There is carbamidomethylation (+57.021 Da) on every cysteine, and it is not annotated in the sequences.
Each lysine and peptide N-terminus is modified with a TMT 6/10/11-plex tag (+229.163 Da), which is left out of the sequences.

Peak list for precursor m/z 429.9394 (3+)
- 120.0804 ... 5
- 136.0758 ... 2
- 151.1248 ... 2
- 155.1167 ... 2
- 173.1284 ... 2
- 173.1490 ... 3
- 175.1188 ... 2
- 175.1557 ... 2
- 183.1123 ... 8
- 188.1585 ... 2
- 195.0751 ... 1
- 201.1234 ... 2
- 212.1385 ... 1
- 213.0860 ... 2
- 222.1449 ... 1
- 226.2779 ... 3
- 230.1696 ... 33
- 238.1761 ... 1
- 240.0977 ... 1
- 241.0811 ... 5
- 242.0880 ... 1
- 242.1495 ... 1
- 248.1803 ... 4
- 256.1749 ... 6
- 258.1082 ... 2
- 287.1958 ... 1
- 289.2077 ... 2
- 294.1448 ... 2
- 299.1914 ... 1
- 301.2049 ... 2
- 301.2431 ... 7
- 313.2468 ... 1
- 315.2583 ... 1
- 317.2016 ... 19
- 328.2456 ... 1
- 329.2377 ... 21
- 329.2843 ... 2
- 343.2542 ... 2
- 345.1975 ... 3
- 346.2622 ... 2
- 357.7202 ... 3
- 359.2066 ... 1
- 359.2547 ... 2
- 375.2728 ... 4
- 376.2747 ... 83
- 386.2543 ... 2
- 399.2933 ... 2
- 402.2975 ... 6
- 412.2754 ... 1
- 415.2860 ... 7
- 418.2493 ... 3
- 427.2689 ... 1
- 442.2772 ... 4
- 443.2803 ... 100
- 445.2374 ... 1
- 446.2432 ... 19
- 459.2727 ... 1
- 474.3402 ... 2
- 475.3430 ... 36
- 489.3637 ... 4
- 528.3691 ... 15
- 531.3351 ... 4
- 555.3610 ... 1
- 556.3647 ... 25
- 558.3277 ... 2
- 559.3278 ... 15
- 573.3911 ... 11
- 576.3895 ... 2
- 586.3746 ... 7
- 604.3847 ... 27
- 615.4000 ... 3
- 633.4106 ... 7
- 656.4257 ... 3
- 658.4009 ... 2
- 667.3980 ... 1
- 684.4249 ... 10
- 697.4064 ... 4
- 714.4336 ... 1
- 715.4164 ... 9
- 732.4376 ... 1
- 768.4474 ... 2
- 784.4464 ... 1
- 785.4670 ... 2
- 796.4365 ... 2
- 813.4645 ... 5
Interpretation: VNLQEVK, probability 99%
Mods: only the fixed ones | Formula: C52[13C]8H104N12[15N]2O16 | Precursor error: -0.0 ppm | Explained intensity: 67% | Bond coverage: 6 of 6 | Protein: WD repeat-containing protein 11 (WDR11, Q9BZH6) | Residues: 984-990 | Taxon: Homo sapiens | Stretches of unproven order: none
Interpreted peaks: 230.1696 cleaved tag; 238.1761 y2++; 240.0977 QE-H2O internal; 242.1495 LQ internal; 258.1082 QE internal; 301.2431 a1; 329.2377 b1; 357.7202 y4-H2O++; 376.2747 y1; 415.2860 a2; 443.2803 b2; 475.3430 y2; 528.3691 a3; 556.3647 b3; 586.3746 y3-H2O; 604.3847 y3; 656.4257 a4; 667.3980 b4-NH3; 684.4249 b4; 714.4336 y4-H2O; 715.4164 y4-NH3; 732.4376 y4; 785.4670 a5; 796.4365 b5-NH3; 813.4645 b5

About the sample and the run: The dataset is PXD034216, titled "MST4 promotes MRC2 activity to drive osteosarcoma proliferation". The biological source of the sample is Homo sapiens. Protease used: trypsin. The spectra come from Orbitrap Fusion, and fragmentation was by HCD.